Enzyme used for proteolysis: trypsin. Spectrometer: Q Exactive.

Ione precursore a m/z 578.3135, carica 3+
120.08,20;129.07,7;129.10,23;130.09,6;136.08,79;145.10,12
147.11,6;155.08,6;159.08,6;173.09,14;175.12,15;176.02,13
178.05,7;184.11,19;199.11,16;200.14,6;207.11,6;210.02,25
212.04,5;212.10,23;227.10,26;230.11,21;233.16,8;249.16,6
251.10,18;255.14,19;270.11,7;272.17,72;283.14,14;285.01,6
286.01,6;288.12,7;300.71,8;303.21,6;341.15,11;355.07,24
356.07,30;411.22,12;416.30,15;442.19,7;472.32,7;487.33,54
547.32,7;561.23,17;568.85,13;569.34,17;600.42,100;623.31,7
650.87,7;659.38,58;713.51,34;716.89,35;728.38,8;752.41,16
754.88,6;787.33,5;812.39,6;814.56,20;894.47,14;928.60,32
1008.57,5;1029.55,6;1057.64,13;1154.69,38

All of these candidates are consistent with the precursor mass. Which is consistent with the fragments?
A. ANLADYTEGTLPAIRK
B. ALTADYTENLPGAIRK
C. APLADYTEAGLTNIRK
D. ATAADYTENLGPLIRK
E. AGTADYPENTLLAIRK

E fits best.

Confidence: 99%
Fragment assignments: b2 at 129.07, y1-H2O at 129.10, y1-NH3 at 130.09, immonium Y at 136.08, int. TA-CO at 145.10, y1 at 147.11, int. TA-H2O at 155.08, int. GT at 159.08, int. TA at 173.09, int. PE-CO at 199.11, y3-NH3 2+ at 200.14, b3-H2O at 212.10, int. PE at 227.10, b3 at 230.11, int. TAD-H2O at 270.11, b4-H2O at 283.14, int. TAD at 288.12, y5 2+ at 300.71, y2 at 303.21, int. PEN at 341.15, y3 at 416.30, int. PENT at 442.19, y4 at 487.33, b6-H2O at 561.23, y10-H2O 2+ at 568.85, y10-NH3 2+ at 569.34, y5 at 600.42, y11-NH3 2+ at 650.87, y11 2+ at 659.38, y6 at 713.51, y12 2+ at 716.89, y13 2+ at 752.41, b8-H2O at 787.33, y7 at 814.56, y8 at 928.60, y9 at 1057.64, y10 at 1154.69